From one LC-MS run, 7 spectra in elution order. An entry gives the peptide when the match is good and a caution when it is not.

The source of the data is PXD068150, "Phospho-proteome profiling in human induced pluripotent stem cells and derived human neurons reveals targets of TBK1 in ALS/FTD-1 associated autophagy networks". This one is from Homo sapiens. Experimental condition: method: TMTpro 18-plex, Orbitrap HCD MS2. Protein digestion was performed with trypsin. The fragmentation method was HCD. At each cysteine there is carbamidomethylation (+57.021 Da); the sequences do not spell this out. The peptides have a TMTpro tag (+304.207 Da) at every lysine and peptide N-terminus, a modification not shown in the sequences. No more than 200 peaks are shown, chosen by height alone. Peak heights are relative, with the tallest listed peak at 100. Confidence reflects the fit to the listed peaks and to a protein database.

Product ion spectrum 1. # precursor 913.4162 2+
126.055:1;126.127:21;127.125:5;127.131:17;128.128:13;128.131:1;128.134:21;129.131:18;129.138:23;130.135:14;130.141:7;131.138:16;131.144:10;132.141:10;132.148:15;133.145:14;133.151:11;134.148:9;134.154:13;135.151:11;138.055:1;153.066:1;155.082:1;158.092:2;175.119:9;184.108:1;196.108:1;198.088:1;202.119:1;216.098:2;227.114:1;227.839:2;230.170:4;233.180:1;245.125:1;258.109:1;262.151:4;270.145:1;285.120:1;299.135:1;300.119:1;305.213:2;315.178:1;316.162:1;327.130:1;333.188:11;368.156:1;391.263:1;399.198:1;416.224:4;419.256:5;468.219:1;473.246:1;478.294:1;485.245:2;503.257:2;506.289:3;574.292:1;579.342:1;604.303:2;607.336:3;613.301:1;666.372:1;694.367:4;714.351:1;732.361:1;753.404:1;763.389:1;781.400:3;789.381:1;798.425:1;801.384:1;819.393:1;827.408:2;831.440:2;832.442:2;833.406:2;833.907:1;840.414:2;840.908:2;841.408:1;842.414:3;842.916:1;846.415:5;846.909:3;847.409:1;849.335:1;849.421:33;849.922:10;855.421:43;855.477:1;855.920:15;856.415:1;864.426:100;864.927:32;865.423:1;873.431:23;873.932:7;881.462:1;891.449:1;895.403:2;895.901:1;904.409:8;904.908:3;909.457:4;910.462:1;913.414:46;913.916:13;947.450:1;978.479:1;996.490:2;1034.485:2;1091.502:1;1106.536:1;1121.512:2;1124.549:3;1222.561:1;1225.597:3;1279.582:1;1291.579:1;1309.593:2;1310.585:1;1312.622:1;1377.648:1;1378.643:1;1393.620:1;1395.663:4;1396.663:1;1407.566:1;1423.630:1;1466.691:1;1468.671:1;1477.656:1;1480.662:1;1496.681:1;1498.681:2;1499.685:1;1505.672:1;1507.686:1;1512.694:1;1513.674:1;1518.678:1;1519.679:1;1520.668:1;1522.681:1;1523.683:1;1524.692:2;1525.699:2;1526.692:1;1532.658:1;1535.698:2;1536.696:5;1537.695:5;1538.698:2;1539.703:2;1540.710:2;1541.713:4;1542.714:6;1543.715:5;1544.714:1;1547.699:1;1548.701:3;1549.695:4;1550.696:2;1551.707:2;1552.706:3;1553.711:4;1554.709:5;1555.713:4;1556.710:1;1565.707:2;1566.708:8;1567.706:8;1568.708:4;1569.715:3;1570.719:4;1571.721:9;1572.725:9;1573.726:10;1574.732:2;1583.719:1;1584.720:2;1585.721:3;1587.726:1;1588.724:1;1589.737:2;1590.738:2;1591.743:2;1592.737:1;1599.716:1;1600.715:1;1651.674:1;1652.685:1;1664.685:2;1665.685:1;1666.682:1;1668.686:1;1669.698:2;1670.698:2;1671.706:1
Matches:
1. NSTSSQSQTST[Phospho]ASR - probable, 95%
PTMs: phosphorylation on T11
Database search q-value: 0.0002
Protein: Pre-mRNA 3'-end-processing factor FIP1 (FIP1L1, Q6UN15)
Species: Homo sapiens
Ion assignments:
mz,ion
126.127,reporter ion
127.125,reporter ion
127.131,reporter ion
128.128,reporter ion
128.131,reporter ion
128.134,reporter ion
129.131,reporter ion
129.138,reporter ion
130.135,reporter ion
130.141,reporter ion
131.138,reporter ion
131.144,reporter ion
132.141,reporter ion
132.148,reporter ion
133.145,reporter ion
133.151,reporter ion
134.148,reporter ion
134.154,reporter ion
135.151,reporter ion
158.092,y1-17
175.119,y1
198.088,SQ-18 internal
216.098,SQ internal
245.125,y2-17
262.151,y2
305.213,cleaved tag
315.178,y3-18
316.162,y3-17
333.188,y3
391.263,a1
416.224,y4-98
419.256,b1
478.294,a2
503.257,y5-98
506.289,b2
579.342,a3
604.303,y6-98
607.336,b3
666.372,a4
694.367,b4
732.361,y7-98
753.404,a5
763.389,b5-18
781.400,b5
819.393,y8-98
864.426,prec-98(2+)
864.927,prec-98(2+)+i
865.423,prec-98(2+)+2i
881.462,a6
891.449,b6-18
904.409,prec-18(2+)
904.908,prec-18(2+)+i
909.457,b6
910.462,b6+i
913.414,prec(2+)
913.916,prec(2+)+i
947.450,y9-98
978.479,b7-18
996.490,b7
1034.485,y10-98
1106.536,b8-18
1121.512,y11-98
1124.549,b8
1222.561,y12-98
1225.597,b9
1309.593,y13-98
1310.585,y13-98+i
1312.622,b10
1395.663,b11-98
1396.663,b11-98+i
1407.566,y13
1466.691,b12-98

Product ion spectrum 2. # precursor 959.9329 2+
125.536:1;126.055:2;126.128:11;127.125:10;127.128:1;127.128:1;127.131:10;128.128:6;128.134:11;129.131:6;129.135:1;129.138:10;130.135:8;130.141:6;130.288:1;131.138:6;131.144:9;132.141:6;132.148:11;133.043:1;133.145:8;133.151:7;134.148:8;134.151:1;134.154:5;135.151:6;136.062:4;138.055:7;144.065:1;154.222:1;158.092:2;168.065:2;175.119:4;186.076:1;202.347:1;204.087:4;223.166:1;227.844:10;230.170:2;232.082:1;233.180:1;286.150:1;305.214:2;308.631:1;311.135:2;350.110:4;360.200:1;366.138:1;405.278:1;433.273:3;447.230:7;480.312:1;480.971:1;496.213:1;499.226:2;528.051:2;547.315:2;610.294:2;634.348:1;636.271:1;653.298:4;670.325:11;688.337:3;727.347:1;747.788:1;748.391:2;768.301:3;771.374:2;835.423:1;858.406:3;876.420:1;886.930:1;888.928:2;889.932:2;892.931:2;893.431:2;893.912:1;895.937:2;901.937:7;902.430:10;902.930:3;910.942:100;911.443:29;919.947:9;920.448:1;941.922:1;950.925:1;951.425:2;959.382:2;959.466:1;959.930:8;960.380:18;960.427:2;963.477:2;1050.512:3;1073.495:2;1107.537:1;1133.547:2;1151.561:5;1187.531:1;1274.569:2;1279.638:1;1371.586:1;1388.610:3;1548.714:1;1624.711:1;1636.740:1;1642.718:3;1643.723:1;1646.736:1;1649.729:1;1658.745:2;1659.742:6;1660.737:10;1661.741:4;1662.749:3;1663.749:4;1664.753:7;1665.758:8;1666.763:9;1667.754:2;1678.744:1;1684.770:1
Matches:
1. QNSNSQSTPGS[Phospho]SGQR - probable, 90%
PTMs: phosphorylation on S11
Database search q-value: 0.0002
Ion assignments:
mz,ion
126.128,reporter ion
127.125,reporter ion
127.128,reporter ion
127.128,reporter ion
127.131,reporter ion
128.128,reporter ion
128.134,reporter ion
129.131,reporter ion
129.135,reporter ion
129.138,reporter ion
130.135,reporter ion
130.141,reporter ion
131.138,reporter ion
131.144,reporter ion
132.141,reporter ion
132.148,reporter ion
133.145,reporter ion
133.151,reporter ion
134.148,reporter ion
134.151,reporter ion
134.154,reporter ion
135.151,reporter ion
158.092,y1-17
175.119,y1
286.150,y2-17
305.214,cleaved tag
360.200,y3
405.278,a1
433.273,b1
447.230,y4
547.315,b2
634.348,b3
670.325,y7-98
748.391,b4
768.301,y7
771.374,y8-98
835.423,b5
858.406,y9-98
910.942,prec-98(2+)
911.443,prec-98(2+)+i
950.925,prec-18(2+)
951.425,prec-17(2+)
959.930,prec(2+)
960.427,prec(2+)+i
963.477,b6
1050.512,b7
1073.495,y11-98
1133.547,b8-18
1151.561,b8
1187.531,y12-98
1274.569,y13-98
1388.610,y14-98

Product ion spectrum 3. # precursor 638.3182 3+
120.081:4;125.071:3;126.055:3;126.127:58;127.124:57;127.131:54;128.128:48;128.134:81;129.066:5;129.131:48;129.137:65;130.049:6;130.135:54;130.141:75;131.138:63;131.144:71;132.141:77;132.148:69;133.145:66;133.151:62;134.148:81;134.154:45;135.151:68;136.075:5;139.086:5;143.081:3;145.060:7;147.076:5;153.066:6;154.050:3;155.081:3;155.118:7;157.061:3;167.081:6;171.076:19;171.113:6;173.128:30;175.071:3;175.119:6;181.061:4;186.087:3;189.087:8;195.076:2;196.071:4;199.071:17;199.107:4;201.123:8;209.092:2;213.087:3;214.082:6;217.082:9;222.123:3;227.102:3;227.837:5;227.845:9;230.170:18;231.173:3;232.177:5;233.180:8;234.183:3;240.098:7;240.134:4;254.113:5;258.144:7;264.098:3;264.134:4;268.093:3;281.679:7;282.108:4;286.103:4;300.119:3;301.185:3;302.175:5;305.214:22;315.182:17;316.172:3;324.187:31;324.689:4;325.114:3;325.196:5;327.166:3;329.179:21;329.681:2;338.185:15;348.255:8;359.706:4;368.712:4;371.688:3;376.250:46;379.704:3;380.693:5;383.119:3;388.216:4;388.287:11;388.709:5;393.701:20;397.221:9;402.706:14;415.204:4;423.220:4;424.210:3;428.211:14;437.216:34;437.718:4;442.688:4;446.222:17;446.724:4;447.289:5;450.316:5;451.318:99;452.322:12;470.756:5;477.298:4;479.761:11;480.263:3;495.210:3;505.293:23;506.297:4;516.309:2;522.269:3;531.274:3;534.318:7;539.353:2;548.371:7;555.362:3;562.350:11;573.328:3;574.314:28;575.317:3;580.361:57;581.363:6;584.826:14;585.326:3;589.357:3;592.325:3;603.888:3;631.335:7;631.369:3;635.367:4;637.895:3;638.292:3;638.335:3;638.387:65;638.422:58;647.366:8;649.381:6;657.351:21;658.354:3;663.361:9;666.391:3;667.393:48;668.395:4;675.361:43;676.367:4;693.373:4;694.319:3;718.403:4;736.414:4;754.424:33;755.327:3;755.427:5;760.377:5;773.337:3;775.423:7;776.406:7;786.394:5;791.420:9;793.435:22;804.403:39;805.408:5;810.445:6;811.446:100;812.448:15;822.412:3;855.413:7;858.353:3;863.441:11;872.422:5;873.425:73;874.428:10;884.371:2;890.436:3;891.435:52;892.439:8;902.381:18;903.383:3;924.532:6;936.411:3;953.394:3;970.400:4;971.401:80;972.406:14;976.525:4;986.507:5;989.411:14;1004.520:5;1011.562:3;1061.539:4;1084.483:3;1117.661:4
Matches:
1. AES[Phospho]TESIGSSEK - probable, 90%
2. AEST[Phospho]ESIGSSEK - unlikely, 5%
PTMs: phosphorylation on S3
Protein: Regulator of nonsense transcripts 3B (UPF3B, Q9BZI7)
Species: Homo sapiens
Ion assignments (top candidate):
mz,ion
126.127,reporter ion
127.124,reporter ion
127.131,reporter ion
128.128,reporter ion
128.134,reporter ion
129.131,reporter ion
129.137,reporter ion
130.135,reporter ion
130.141,reporter ion
131.138,reporter ion
131.144,reporter ion
132.141,reporter ion
132.148,reporter ion
133.145,reporter ion
133.151,reporter ion
134.148,reporter ion
134.154,reporter ion
135.151,reporter ion
145.060,GS internal
147.076,SS-28 internal
157.061,SS-18 internal
171.113,IG internal
173.128,SI-28 internal
175.071,SS internal
189.087,ES-28 internal
199.071,ES-18 internal
201.123,SI internal
217.082,ES internal
240.134,SIG-18 internal
258.144,SIG internal
281.679,y2-18(2+)
305.214,cleaved tag
325.196,y3-18(2+)
348.255,a1
368.712,y4-18(2+)
376.250,b1
397.221,y5-18(2+)
451.318,y1
452.322,y1+i
477.298,a2
505.293,b2
506.297,b2+i
562.350,y2-18
574.314,b3-98
575.317,b3-98+i
580.361,y2
581.363,y2+i
649.381,y3-18
667.393,y3
668.395,y3+i
675.361,b4-98
676.367,b4-98+i
736.414,y4-18
754.424,y4
755.327,b4-18
755.427,y4+i
773.337,b4
793.435,y5-18
804.403,b5-98
805.408,b5-98+i
811.446,y5
812.448,y5+i
884.371,b5-18
891.435,b6-98
892.439,b6-98+i
902.381,b5
903.383,b5+i
924.532,y6
971.401,b6-18
972.406,b6-18+i
989.411,b6
1004.520,b7-98
1011.562,y7
1061.539,b8-98
1084.483,b7-18

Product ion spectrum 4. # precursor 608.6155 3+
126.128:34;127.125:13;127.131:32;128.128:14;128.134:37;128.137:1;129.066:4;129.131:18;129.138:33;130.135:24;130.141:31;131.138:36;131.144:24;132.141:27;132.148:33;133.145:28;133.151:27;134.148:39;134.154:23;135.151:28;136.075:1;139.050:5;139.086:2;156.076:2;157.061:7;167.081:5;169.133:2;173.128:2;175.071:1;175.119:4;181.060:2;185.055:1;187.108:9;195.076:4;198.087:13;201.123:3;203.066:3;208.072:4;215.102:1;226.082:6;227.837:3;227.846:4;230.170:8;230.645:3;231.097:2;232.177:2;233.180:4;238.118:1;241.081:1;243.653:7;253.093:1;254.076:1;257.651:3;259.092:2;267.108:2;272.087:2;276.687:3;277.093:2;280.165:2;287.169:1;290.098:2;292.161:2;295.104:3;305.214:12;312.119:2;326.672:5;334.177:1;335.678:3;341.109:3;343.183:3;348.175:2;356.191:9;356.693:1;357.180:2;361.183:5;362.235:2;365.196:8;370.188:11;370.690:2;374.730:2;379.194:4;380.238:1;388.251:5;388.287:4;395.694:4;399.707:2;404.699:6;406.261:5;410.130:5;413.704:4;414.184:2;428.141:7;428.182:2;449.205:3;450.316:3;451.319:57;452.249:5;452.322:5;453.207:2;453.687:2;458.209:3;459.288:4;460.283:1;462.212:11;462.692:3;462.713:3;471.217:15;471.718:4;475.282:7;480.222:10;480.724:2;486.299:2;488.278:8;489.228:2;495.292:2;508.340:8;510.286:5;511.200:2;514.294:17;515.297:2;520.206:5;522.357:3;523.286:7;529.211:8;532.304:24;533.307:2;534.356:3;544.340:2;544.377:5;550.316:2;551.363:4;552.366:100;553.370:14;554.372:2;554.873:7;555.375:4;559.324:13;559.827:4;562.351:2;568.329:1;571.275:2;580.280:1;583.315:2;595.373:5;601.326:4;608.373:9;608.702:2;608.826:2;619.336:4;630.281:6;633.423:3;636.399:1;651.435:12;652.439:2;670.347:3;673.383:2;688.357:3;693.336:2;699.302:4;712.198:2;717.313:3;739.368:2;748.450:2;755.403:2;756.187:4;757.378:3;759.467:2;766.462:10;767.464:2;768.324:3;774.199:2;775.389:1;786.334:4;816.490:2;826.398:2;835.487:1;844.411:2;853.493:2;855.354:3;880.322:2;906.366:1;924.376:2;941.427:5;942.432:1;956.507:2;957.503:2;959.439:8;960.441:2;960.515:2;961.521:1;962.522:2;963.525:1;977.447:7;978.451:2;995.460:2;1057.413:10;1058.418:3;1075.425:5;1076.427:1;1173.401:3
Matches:
1. TS[Phospho]GSS[Phospho]SSDVTK - possible, 55%
2. TS[Phospho]GSSS[Phospho]SDVTK - unlikely, 20%
3. TS[Phospho]GSSSS[Phospho]DVTK - unlikely, 15%
Protein: Cytospin-B (SPECC1, Q5M775)
Species: Homo sapiens
Ion assignments (top candidate):
mz,ion
126.128,reporter ion
127.125,reporter ion
127.131,reporter ion
128.128,reporter ion
128.134,reporter ion
128.137,reporter ion
129.131,reporter ion
129.138,reporter ion
130.135,reporter ion
130.141,reporter ion
131.138,reporter ion
131.144,reporter ion
132.141,reporter ion
132.148,reporter ion
133.145,reporter ion
133.151,reporter ion
134.148,reporter ion
134.154,reporter ion
135.151,reporter ion
272.087,SSD-18 internal
276.687,y2(2+)
290.098,SSD internal
305.214,cleaved tag
374.730,y4-18(2+)
406.261,b1
451.319,y1
452.322,y1+i
475.282,b2-98
532.304,b3-98
533.307,b3-98+i
534.356,y2-18
552.366,y2
553.370,y2+i
554.372,y2+2i
619.336,b4-98
630.281,b3
633.423,y3-18
651.435,y3
652.439,y3+i
699.302,b4-18
717.313,b4
748.450,y4-18
766.462,y4
767.464,y4+i
786.334,b5-98
835.487,y5-18
853.493,y5
1075.425,b8-98
1076.427,b8-98+i
1173.401,b8

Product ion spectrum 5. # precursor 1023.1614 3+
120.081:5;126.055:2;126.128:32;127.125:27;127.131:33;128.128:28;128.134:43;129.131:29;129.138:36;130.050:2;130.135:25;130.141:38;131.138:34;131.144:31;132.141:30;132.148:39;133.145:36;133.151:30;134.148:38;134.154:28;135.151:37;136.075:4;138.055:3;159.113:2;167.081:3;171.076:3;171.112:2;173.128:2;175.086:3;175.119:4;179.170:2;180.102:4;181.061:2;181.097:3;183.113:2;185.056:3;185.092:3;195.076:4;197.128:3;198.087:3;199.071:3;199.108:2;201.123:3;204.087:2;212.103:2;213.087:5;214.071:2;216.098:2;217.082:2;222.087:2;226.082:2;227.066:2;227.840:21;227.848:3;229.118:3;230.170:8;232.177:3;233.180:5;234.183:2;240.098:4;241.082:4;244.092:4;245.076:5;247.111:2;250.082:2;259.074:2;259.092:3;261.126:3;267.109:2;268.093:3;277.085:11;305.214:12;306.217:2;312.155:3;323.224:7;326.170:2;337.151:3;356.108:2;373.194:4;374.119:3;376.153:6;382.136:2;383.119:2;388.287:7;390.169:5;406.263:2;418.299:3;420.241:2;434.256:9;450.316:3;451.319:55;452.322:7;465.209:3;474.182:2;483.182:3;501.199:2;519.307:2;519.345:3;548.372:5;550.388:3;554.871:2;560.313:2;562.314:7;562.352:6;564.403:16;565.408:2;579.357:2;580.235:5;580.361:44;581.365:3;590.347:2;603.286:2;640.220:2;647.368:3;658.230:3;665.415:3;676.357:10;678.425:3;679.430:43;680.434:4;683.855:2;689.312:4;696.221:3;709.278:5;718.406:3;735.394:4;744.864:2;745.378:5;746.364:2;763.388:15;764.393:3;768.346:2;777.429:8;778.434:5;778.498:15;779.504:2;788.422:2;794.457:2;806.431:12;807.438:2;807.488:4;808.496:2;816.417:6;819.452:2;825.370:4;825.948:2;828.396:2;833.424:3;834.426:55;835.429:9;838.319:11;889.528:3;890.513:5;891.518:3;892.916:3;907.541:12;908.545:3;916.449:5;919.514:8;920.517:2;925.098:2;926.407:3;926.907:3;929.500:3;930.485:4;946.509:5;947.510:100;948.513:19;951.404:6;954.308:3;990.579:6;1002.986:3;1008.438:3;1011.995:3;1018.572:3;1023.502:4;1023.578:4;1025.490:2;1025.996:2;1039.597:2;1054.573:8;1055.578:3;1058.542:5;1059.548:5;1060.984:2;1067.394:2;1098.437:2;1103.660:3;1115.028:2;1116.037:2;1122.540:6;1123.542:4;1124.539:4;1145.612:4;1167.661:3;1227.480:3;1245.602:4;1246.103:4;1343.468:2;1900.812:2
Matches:
1. EQNSALPTS[Phospho]SQDEELM[Oxidation]EVVEK - possible, 50%
2. EQNSALPTSS[Phospho]QDEELM[Oxidation]EVVEK - possible, 45%
Protein: Serine/arginine repetitive matrix protein 2 (SRRM2, Q9UQ35)
Species: Homo sapiens
Ion assignments (top candidate):
mz,ion
126.128,reporter ion
127.125,reporter ion
127.131,reporter ion
128.128,reporter ion
128.134,reporter ion
129.131,reporter ion
129.138,reporter ion
130.135,reporter ion
130.141,reporter ion
131.138,reporter ion
131.144,reporter ion
132.141,reporter ion
132.148,reporter ion
133.145,reporter ion
133.151,reporter ion
134.148,reporter ion
134.154,reporter ion
135.151,reporter ion
171.112,PT-28 internal
181.097,PT-18 internal
198.087,SQ-18 internal
199.108,PT internal
201.123,EV-28 internal
216.098,SQ internal
217.082,DE-28 internal
227.066,DE-18 internal
229.118,EV internal
241.082,EE-18 internal
244.092,QD internal
245.076,DE internal
259.074,M[Oxidation]E-18 internal
259.092,EE internal
261.126,LM[Oxidation] internal
277.085,M[Oxidation]E internal
305.214,cleaved tag
306.217,cleaved tag+i
356.108,DEE-18 internal
374.119,DEE internal
376.153,M[Oxidation]EV internal
390.169,ELM[Oxidation] internal
406.263,a1
434.256,b1
451.319,y1
452.322,y1+i
562.314,b2
562.352,y2-18
580.361,y2
581.365,y2+i
676.357,b3
679.430,y3
680.434,y3+i
696.221,PTS[Phospho]SQD internal
735.394,a4
745.378,b4-18
746.364,b4-17
763.388,b4
764.393,b4+i
778.498,y4
779.504,y4+i
806.431,a5
807.438,a5+i
816.417,b5-18
834.426,b5
835.429,b5+i
889.528,y5-18
890.513,y5-17
891.518,y5-17+i
907.541,y5
908.545,y5+i
919.514,a6
920.517,a6+i
929.500,b6-18
930.485,b6-17
947.510,b6
948.513,b6+i
990.579,y6-64
1011.995,y15-98(2+)
1054.573,y6
1055.578,y6+i
1060.984,y15(2+)
1103.660,y7-64
1145.612,b8
1167.661,y7
1900.812,b14

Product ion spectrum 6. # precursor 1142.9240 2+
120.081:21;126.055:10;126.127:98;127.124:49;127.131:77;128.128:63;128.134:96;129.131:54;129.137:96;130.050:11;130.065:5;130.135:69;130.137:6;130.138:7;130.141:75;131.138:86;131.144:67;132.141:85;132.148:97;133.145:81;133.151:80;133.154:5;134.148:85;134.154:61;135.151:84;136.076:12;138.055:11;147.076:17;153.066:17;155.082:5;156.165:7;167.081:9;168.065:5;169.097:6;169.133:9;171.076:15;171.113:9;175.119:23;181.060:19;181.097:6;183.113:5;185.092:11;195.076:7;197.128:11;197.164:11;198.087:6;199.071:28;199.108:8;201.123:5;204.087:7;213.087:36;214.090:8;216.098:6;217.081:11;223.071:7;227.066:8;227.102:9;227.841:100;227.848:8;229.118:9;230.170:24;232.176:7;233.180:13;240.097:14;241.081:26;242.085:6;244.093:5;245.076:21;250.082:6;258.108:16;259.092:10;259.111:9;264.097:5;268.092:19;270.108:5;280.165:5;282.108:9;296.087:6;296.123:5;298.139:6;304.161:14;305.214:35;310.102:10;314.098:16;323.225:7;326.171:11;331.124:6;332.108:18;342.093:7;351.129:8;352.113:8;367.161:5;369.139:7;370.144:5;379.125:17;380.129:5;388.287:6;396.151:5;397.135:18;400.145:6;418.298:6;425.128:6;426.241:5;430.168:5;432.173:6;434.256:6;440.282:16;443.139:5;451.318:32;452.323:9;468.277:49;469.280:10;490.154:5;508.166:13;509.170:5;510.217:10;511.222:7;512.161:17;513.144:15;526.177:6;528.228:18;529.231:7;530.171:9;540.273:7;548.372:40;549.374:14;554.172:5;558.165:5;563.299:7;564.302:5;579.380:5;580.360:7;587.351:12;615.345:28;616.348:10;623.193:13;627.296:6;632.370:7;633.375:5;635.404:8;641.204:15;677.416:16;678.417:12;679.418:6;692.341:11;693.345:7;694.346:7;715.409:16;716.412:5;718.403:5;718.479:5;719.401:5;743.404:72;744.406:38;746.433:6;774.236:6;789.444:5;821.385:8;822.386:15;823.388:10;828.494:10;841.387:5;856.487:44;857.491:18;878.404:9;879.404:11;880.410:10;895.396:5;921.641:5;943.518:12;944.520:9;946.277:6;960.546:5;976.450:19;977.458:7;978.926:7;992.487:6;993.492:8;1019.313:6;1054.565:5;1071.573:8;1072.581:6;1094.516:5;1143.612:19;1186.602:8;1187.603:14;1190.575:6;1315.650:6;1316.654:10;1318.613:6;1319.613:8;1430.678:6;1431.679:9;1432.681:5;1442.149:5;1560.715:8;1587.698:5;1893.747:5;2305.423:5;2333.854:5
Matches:
1. YFQISQDEDES[Phospho]ES[Phospho]ED - confident, 99%
PTMs: phosphorylation on S11 and phosphorylation on S13
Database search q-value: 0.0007
Protein: Ribosomal protein eL22-like (RPL22L1, Q6P5R6)
Species: Homo sapiens
Ion assignments:
mz,ion
120.081,immonium F
126.127,reporter ion
127.124,reporter ion
127.131,reporter ion
128.128,reporter ion
128.134,reporter ion
129.131,reporter ion
129.137,reporter ion
130.135,reporter ion
130.137,reporter ion
130.138,reporter ion
130.141,reporter ion
131.138,reporter ion
131.144,reporter ion
132.141,reporter ion
132.148,reporter ion
133.145,reporter ion
133.151,reporter ion
133.154,reporter ion
134.148,reporter ion
134.154,reporter ion
135.151,reporter ion
136.076,immonium Y
245.076,y2-18
305.214,cleaved tag
331.124,SQD internal
332.108,y3-98
440.282,a1
468.277,b1
469.280,b1+i
587.351,a2
615.345,b2
616.348,b2+i
715.409,a3
716.412,a3+i
743.404,b3
744.406,b3+i
828.494,a4
856.487,b4
857.491,b4+i
943.518,b5
944.520,b5+i
1071.573,b6
1072.581,b6+i
1186.602,b7
1315.650,b8
1316.654,b8+i
1430.678,b9
1431.679,b9+i
1432.681,b9+2i

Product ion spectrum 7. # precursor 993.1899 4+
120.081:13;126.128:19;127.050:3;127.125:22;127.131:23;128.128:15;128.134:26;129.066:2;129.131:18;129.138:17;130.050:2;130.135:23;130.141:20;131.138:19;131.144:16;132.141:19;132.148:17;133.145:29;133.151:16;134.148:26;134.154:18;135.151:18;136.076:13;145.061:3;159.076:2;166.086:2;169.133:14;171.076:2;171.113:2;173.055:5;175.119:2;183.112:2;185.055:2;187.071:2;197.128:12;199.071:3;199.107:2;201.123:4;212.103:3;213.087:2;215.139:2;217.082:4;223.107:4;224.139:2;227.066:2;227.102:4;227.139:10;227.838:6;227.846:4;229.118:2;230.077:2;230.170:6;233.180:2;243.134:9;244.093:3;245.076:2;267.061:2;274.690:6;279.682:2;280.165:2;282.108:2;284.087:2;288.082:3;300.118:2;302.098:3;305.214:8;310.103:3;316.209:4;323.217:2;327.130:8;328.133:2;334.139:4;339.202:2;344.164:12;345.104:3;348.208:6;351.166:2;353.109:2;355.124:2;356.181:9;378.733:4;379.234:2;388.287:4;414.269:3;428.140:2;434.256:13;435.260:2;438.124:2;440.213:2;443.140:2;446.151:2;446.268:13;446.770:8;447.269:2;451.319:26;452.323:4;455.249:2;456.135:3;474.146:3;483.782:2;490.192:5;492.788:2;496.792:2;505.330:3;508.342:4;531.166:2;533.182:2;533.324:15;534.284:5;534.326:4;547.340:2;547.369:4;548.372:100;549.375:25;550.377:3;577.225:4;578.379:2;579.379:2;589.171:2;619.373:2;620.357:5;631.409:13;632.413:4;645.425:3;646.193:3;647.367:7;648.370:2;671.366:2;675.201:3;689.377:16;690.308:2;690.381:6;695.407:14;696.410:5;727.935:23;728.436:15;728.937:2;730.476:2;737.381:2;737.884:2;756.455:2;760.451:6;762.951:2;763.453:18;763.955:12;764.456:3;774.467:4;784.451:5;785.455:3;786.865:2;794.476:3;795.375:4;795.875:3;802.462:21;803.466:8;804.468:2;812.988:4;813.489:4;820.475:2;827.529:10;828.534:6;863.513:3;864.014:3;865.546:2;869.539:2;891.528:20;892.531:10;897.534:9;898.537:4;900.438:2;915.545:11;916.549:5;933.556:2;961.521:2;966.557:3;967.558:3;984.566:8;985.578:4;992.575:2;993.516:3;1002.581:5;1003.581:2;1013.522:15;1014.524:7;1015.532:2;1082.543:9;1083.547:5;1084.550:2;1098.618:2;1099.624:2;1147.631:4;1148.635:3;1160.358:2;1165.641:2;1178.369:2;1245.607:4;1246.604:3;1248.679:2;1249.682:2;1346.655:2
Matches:
1. EVSS[Phospho]LLSYT[Phospho]QDLTGDGDGEDGDGSDTPVM[Oxidation]PK - possible, 45%
2. EVSS[Phospho]LLSYTQDLTGDGDGEDGDGS[Phospho]DTPVM[Oxidation]PK - unlikely, 15%
3. EVSS[Phospho]LLSYTQDLT[Phospho]GDGDGEDGDGSDTPVM[Oxidation]PK - unlikely, 10%
4. EVSS[Phospho]LLS[Phospho]YTQDLTGDGDGEDGDGSDTPVM[Oxidation]PK - unlikely, 5%
Ion assignments (top candidate):
mz,ion
126.128,reporter ion
127.050,GS-18 internal
127.125,reporter ion
127.131,reporter ion
128.128,reporter ion
128.134,reporter ion
129.131,reporter ion
129.138,reporter ion
130.135,reporter ion
130.141,reporter ion
131.138,reporter ion
131.144,reporter ion
132.141,reporter ion
132.148,reporter ion
133.145,reporter ion
133.151,reporter ion
134.148,reporter ion
134.154,reporter ion
135.151,reporter ion
136.076,immonium Y
145.061,GS internal
159.076,TG internal
169.133,PV-28 internal
171.113,TP-28 internal
173.055,GD internal
183.112,LS-18 internal
187.071,GE internal
197.128,PV internal
199.071,DT-18 internal
199.107,TP internal
201.123,LS internal
215.139,LT internal
217.082,DT internal
227.066,ED-18 internal
229.118,DL internal
230.077,GDG internal
244.093,QD internal
245.076,ED internal
274.690,y2(2+)
284.087,DGE-18 internal
288.082,DGD internal
302.098,DGE internal
305.214,cleaved tag
316.209,y3-64(2+)
344.164,PVM[Oxidation] internal
345.104,GDGD internal
348.208,y3(2+)
414.269,y5-64(2+)
434.256,b1
435.260,b1+i
446.268,y5(2+)
446.770,y5(2+)+i
447.269,y5(2+)+2i
451.319,y1
452.323,y1+i
496.792,y6(2+)
505.330,a2
533.324,b2
534.326,b2+i
548.372,y2
549.375,y2+i
550.377,y2+2i
620.357,b3
631.409,y3-64
632.413,y3-64+i
689.377,b4-98
690.381,b4-98+i
695.407,y3
696.410,y3+i
730.476,y4-64
794.476,y4
802.462,b5-98
803.466,b5-98+i
804.468,b5-98+2i
827.529,y5-64
828.534,y5-64+i
891.528,y5
892.531,y5+i
900.438,b5
915.545,b6-98
916.549,b6-98+i
1002.581,b7-98
1003.581,b7-98+i
1013.522,b6
1014.524,b6+i
1015.532,b6+2i
1082.543,b7-18
1083.547,b7-18+i
1084.550,b7-18+2i
1165.641,b8-98
1245.607,b8-18
1246.604,b8-18+i
1346.655,b9-98